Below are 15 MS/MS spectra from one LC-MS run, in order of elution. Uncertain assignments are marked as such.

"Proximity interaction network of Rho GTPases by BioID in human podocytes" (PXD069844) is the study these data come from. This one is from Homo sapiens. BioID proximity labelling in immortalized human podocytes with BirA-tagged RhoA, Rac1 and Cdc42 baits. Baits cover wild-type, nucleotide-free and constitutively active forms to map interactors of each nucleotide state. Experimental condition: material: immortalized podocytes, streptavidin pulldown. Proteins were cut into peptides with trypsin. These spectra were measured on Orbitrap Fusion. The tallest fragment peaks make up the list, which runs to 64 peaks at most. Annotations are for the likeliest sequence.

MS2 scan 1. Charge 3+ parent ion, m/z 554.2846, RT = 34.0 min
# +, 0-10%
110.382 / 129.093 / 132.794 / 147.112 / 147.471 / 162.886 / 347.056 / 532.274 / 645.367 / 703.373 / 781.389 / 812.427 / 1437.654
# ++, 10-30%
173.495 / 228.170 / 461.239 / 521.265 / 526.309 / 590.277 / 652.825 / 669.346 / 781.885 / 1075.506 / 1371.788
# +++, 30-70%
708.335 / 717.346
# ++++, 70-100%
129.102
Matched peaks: 129.102 = y1-H2O | 147.112 = y1 | 228.170 = b2 | 521.265 = y14+++ | 532.274 = y6 | 645.367 = y7 | 652.825 = y12++ | 708.335 = y13-H2O++ | 717.346 = y13++ | 781.389 = y14++ | 781.885 = y14++ isotope | 1075.506 = y10
Best hit: VKETQEDK(cm)LEGGAAK (prob. 40%)

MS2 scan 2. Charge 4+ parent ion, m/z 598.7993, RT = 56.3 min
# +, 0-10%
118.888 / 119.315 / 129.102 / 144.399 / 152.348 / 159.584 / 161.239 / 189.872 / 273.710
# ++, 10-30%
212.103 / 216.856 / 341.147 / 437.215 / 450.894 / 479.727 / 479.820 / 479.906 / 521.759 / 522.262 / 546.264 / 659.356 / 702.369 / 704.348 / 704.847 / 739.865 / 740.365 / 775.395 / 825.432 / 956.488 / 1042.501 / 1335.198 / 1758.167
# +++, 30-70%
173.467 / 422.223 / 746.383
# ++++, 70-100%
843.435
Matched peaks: 212.103 = internal-NP | 341.147 = internal-PEN | 422.223 = y7++ | 437.215 = internal-PGPGGA | 450.894 = b12+++ | 521.759 = b8++ | 522.262 = b8++ isotope | 546.264 = y4 | 659.356 = y5 | 702.369 = b5 | 704.348 = b13++ | 704.847 = b13++ isotope | 739.865 = b14++ | 740.365 = b14++ isotope | 746.383 = y6 | 775.395 = b15++ | 825.432 = y7-H2O | 843.435 = y7 | 1042.501 = b8
Best hit: K(cm)HHLQPENPGPGGAAPSLEQNR (prob. 30%)

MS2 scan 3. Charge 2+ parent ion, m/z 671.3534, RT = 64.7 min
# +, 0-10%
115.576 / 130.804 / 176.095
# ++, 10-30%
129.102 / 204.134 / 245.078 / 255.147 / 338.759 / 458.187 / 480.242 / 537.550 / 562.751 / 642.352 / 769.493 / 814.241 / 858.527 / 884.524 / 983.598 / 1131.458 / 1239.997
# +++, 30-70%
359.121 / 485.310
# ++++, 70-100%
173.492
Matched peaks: 129.102 = y1-H2O | 204.134 = y2 | 245.078 = b2 | 359.121 = b3 | 458.187 = b4 | 485.310 = y5 | 769.493 = y8 | 884.524 = y9 | 983.598 = y10
Best hit: (fo)-SENVDVGKPALGK (prob. 70%); or S(fo)ENVDVGKPALGK (prob. 15%)
The peaks do not settle the modification site.

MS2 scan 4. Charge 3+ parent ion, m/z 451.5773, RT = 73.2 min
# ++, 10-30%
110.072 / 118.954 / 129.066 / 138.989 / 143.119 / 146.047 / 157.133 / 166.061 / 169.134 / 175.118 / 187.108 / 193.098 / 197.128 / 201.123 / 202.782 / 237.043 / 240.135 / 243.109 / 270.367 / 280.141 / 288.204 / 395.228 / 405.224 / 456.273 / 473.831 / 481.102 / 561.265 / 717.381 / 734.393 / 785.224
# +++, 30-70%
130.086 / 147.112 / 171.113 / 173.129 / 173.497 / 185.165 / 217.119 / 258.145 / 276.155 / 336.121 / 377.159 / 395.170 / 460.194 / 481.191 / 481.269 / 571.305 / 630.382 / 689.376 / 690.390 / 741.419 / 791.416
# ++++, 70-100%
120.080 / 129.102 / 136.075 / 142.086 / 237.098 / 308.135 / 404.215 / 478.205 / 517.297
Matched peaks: 110.072 = imm H | 129.102 = y1-H2O | 130.086 = y1-NH3 | 147.112 = y1 | 166.061 = b1 | 237.098 = b2 | 258.145 = y2-H2O | 276.155 = y2 | 280.141 = a3 | 308.135 = b3 | 377.159 = b4-H2O | 395.170 = b4 | 404.215 = y4 | 478.205 = b5-H2O | 517.297 = y5 | 630.382 = y6 | 741.419 = y7-NH3
Best hit: (fo)-HAASTVQILGAEK (prob. 90%)

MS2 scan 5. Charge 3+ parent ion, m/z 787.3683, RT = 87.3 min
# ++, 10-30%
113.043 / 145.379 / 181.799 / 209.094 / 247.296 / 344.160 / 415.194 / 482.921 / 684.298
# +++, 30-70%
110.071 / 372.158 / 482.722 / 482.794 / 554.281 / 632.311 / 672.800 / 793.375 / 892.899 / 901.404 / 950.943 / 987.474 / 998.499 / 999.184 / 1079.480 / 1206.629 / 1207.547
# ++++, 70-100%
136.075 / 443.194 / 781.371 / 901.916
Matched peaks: 110.071 = imm H | 136.075 = imm Y | 209.094 = b2-NH3 | 372.158 = b3-NH3 | 443.194 = b4-NH3 | 632.311 = b12-H2O++ | 672.800 = y12++ | 781.371 = parent-H2O+++ | 793.375 = y15++ | 892.899 = b17++ | 901.404 = y17++ | 950.943 = y18++ | 998.499 = b10-H2O | 1079.480 = y10 | 1207.547 = y11
Best hit: QPYAVSELAGHQTSAES(fo)WGTGR (prob. 15%); or QPYAVSELAGHQTS(fo)AESWGTGR (prob. 15%)
The peaks do not settle the modification site.

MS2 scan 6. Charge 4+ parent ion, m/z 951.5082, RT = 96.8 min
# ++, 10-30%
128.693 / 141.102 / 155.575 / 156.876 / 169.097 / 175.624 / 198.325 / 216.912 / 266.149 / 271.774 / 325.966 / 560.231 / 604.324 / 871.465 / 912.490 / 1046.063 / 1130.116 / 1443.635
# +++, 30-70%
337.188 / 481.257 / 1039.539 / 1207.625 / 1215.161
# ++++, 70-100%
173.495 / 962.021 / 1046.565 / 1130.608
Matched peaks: 337.188 = internal-PAPA | 604.324 = y13++ | 871.465 = y9 | 912.490 = b17++ | 962.021 = b18++ | 1039.539 = y11 | 1046.063 = b20++ | 1046.565 = b20++ isotope | 1130.116 = b22++ | 1130.608 = b22++ isotope | 1207.625 = y13
Best hit: VLRPEPQTAVGPSHPAWVPAPAPAPAPAPAPAAEGLDAK via the M+1 peak (prob. 60%)

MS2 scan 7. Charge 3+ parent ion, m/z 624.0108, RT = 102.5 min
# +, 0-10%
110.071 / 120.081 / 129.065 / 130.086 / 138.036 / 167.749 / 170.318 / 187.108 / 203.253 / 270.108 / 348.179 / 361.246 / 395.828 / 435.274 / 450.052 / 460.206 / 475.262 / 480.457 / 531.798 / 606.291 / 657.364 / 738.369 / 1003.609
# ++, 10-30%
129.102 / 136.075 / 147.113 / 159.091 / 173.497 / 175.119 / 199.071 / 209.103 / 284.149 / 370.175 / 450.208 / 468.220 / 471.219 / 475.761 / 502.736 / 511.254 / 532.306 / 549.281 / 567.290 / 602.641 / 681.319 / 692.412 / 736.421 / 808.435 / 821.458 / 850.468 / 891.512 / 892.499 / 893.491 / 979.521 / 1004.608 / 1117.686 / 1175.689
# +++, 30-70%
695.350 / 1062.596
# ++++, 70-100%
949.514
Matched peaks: 110.071 = imm H | 120.081 = imm F | 129.065 = internal-GA | 175.119 = y1 | 209.103 = b2 | 284.149 = b6++ | 348.179 = b7++ | 435.274 = y3 | 450.208 = b5-H2O | 468.220 = b5 | 475.262 = y8++ | 531.798 = y9++ | 549.281 = b6-H2O | 567.290 = b6 | 692.412 = y5 | 695.350 = b7 | 808.435 = b8 | 821.458 = y6 | 892.499 = y7 | 949.514 = y8 | 1062.596 = y9 | 1175.689 = y10
Best hit: HAASTVQILGAEK(cm)ALFR (prob. 75%)

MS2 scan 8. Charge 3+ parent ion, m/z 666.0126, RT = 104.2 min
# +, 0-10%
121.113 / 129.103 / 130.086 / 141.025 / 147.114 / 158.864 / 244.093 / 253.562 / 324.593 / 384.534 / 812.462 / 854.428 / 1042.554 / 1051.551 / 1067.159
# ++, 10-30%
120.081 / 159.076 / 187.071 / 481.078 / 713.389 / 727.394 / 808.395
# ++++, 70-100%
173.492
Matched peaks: 129.103 = y1-H2O | 130.086 = y1-NH3 | 147.114 = y1 | 159.076 = a2 | 187.071 = b2 | 244.093 = b3 | 713.389 = y6 | 727.394 = y13++ | 812.462 = y15++ | 1042.554 = y9
Best hit: DAGEGLLAVQITDPEGK(cm)PK (prob. 35%)

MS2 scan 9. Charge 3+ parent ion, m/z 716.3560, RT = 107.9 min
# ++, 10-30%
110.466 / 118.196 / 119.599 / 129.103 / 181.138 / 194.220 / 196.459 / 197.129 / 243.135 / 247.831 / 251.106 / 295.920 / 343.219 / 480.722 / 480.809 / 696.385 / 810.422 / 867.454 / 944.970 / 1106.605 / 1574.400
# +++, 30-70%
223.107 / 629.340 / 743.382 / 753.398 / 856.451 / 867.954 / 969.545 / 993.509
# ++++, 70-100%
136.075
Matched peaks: 136.075 = imm Y | 223.107 = a2 | 251.106 = b2 | 629.340 = y6 | 696.385 = y13++ | 743.382 = y7 | 753.398 = y14++ | 856.451 = y8 | 867.454 = y16++ | 867.954 = y16++ isotope | 969.545 = y9 | 1106.605 = y10
Best hit: YSYDLNGN(deam)LHLLNPGNSVR (prob. 50%); or YSYDLN(deam)GNLHLLNPGNSVR (prob. 45%)
The peaks do not settle the modification site.

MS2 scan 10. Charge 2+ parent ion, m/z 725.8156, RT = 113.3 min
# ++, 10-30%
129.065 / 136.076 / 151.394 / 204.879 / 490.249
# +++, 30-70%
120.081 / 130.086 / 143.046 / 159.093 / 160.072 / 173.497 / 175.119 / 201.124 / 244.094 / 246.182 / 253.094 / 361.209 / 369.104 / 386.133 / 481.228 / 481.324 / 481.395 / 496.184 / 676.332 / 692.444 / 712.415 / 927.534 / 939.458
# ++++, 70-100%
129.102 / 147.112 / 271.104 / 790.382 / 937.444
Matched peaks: 120.081 = imm F | 129.102 = y1-H2O | 130.086 = y1-NH3 | 143.046 = b2 | 147.112 = y1 | 159.093 = imm W | 244.094 = internal-QD | 246.182 = y2 | 253.094 = b3-H2O | 271.104 = b3 | 361.209 = y3 | 369.104 = b4-NH3 | 386.133 = b4 | 490.249 = y4 | 496.184 = b5-H2O | 676.332 = y5 | 790.382 = y6 | 937.444 = y7
Best hit: (fo)-GGQDQFNWEDVK (prob. 90%)

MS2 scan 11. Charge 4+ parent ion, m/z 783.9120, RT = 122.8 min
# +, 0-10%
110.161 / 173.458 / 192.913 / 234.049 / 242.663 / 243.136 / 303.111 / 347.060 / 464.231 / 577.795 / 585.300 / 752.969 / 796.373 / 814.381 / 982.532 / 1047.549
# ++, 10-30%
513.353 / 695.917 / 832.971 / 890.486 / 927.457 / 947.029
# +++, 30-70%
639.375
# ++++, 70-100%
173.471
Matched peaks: 243.136 = internal-LE | 464.231 = b10++ | 513.353 = y4 | 585.300 = b12++ | 639.375 = y11++ | 695.917 = y12++ | 796.373 = b9-H2O | 814.381 = b9 | 832.971 = y14++ | 890.486 = y15++ | 927.457 = b10 | 947.029 = y16++ | 982.532 = y17++
Best hit: KD(-h2o)GNASGTTLLEALDC(cm)ILPPTRPTDKPLR (prob. 15%); or KDGNASGT(-h2o)TLLEALDC(cm)ILPPTRPTDKPLR (prob. 5%); or KDGNASGTT(-h2o)LLEALDC(cm)ILPPTRPTDKPLR (prob. 5%); or KDGNAS(-h2o)GTTLLEALDC(cm)ILPPTRPTDKPLR (prob. 5%)
The peaks do not settle the modification site.

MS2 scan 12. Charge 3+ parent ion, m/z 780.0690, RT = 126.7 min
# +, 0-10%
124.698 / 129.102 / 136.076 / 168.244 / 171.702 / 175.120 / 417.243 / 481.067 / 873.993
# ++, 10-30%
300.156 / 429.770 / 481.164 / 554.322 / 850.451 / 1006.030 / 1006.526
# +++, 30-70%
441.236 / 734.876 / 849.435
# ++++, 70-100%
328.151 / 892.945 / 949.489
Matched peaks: 175.120 = y1 | 300.156 = a3 | 328.151 = b3 | 417.243 = y3 | 441.236 = b4 | 554.322 = b5 | 734.876 = y13++ | 849.435 = y15++ | 892.945 = y16++ | 949.489 = y17++ | 1006.030 = y18++ | 1006.526 = b10-H2O
Best hit: (fo)-ADLLLSTQPGREEGSPLELER (prob. 40%)

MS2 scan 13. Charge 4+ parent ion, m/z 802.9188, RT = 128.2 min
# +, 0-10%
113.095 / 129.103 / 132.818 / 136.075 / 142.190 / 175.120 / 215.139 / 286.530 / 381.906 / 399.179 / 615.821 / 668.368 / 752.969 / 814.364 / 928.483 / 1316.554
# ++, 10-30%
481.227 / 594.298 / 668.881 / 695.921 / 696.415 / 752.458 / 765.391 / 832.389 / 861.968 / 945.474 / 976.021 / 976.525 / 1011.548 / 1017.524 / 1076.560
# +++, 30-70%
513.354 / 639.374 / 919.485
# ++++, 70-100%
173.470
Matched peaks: none made
Best hit: unassigned

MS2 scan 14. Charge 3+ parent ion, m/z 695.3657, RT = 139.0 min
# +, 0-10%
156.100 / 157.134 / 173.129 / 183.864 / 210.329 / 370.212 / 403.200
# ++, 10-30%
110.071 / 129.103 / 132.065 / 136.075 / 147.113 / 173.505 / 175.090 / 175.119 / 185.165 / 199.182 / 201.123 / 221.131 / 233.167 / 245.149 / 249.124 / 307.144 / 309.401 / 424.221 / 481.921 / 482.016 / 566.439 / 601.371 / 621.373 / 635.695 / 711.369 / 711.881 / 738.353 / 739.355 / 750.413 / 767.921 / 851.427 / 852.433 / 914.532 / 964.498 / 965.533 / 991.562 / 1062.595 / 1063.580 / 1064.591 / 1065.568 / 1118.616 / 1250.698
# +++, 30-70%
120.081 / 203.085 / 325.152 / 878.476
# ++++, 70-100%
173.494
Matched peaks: 120.081 = imm F | 175.090 = a2 | 175.119 = y1 | 203.085 = b2 | 403.200 = b4 | 621.373 = y4 | 711.369 = y12++ | 750.413 = y5 | 767.921 = y13++ | 878.476 = y6 | 991.562 = y7 | 1062.595 = y8 | 1250.698 = y10
Best hit: MAVTFIGNSTAIQELFK(cm)R (prob. 70%)

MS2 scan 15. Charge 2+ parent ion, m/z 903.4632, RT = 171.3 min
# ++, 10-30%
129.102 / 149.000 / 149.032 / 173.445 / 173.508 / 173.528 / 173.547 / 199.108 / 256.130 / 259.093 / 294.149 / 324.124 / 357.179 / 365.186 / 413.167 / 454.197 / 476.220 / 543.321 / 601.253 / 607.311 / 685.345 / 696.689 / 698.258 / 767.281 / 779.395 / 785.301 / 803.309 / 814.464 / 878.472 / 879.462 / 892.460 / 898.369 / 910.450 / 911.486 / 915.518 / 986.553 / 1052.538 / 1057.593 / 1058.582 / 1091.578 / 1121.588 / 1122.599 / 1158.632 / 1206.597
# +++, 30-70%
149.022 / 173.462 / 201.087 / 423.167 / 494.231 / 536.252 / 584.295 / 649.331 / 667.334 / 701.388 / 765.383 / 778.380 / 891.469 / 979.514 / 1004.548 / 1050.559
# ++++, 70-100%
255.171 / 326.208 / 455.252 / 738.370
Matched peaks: 129.102 = y1-H2O | 201.087 = internal-AE | 255.171 = b2 | 259.093 = internal-EE | 294.149 = y2 | 326.208 = b3 | 365.186 = y3 | 455.252 = b4 | 476.220 = y4-H2O | 494.231 = y4 | 584.295 = b5 | 607.311 = y5 | 667.334 = b6-H2O | 685.345 = b6 | 701.388 = y7-CH4SO | 738.370 = b7-H2O | 765.383 = y7 | 814.464 = y8-CH4SO | 878.472 = y8 | 910.450 = b9-H2O | 915.518 = y9-CH4SO | 979.514 = y9 | 986.553 = y10-CH4SO | 1050.559 = y10 | 1057.593 = y11-CH4SO | 1121.588 = y11 | 1158.632 = y12-CH4SO
Best hit: (fo)-LLAEETAATISAIEAM(ox)K (prob. 90%)